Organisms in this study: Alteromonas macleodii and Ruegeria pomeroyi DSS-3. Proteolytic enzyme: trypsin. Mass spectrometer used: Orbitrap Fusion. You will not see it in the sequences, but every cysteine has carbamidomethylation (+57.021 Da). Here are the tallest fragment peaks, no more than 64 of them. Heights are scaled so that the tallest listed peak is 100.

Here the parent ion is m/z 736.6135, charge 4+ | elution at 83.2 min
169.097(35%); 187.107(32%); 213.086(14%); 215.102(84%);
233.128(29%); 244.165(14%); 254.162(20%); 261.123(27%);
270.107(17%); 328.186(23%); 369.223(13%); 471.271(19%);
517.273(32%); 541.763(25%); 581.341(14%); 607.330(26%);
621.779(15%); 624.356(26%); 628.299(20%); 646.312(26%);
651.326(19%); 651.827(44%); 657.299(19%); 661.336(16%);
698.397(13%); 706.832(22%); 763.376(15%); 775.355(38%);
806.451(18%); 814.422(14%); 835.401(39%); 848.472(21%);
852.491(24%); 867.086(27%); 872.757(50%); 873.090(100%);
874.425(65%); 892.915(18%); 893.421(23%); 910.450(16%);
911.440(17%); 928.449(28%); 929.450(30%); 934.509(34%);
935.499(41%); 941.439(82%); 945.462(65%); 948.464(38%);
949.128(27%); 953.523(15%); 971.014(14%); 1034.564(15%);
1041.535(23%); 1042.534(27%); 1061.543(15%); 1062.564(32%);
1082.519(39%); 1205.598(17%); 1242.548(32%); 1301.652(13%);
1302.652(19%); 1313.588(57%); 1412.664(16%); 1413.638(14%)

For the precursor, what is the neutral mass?
2942.425 Da; that is (m/z − 1.00728) times 4.

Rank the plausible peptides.
VDLPRPQQQPDGSLVACHAVEEGRLGD, confident

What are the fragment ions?
187.107 a2, 213.086 PD internal, 215.102 b2, 254.162 PR internal, 270.107 PDG internal, 328.186 b3, 517.273 y5, 541.763 y10^2, 581.341 b5, 607.330 PRPQQ internal, 621.779 y11^2, 628.299 y6-H2O, 646.312 y6, 657.299 y12^2, 706.832 y13^2, 763.376 y14^2, 775.355 y7, 806.451 b7, 835.401 y16^2, 872.757 y24^3, 873.090 y24^3+i, 874.425 y8, 892.915 y17^2, 893.421 y17^2+i, 910.450 y25^3, 934.509 b8, 941.439 y18^2, 945.462 y9, 1062.564 b9, 1082.519 y10, 1242.548 y11, 1313.588 y12, 1412.664 y13

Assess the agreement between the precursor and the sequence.
-1.9 ppm, based on a calculated m/z of 736.6149.

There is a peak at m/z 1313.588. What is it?
The annotation at m/z 1313.588 is y12, which stands for the last 12 residues (ACHAVEEGRLGD), charge 1+.

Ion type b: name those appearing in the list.
b2, b3, b5, b7, b8 and b9.